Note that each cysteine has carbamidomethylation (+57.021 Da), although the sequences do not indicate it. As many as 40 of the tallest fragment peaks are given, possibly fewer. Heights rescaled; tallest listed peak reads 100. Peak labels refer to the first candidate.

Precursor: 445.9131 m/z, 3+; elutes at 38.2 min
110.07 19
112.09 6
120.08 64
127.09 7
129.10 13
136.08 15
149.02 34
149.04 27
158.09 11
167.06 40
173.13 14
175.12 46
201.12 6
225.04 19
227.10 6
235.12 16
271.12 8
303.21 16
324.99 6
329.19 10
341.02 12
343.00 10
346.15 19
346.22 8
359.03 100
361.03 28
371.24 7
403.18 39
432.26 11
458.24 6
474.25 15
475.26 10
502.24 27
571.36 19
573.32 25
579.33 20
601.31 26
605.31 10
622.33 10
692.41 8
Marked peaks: 112.09 immonium R-NH3; 120.08 immonium F; 158.09 y(1)-NH3; 175.12 y(1); 271.12 b(2)-NH3; 329.19 y(2)-NH3; 346.22 y(2); 403.18 b(3); 458.24 y(3)-NH3; 474.25 a(4); 475.26 y(3); 502.24 b(4); 573.32 a(5); 601.31 b(5); 605.31 y(4)-NH3; 622.33 y(4)
Leading candidate: MRDVVLFEK(carb)R (very likely)
Formula: C58H98N18O16S
Matched intensity: 41%
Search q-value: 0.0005
Organism: Vicugna pacos
Observed mass: 1334.717 Da
Order taken from the database: M1-D3

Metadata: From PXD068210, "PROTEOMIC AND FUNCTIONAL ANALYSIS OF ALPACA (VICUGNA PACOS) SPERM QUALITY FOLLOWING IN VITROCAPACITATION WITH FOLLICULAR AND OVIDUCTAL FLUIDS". The sample was obtained from Vicugna pacos. The study asks how follicular fluid and oviductal fluid from the peri-ovulatory female tract shape alpaca sperm capacitation. Pooled sperm were incubated in Fert-TALP alone or with 20% follicular or oviductal fluid, and sperm function and proteomes were compared. The fluids themselves were also profiled. The runs here are duplicate injections of pooled follicular fluid. Recorded for this sample: material: follicular fluid; time: preovulatory (7-9 mm follicles). Enzymatic digestion was performed using trypsin. Recorded with HCD fragmentation (instrument: Q Exactive).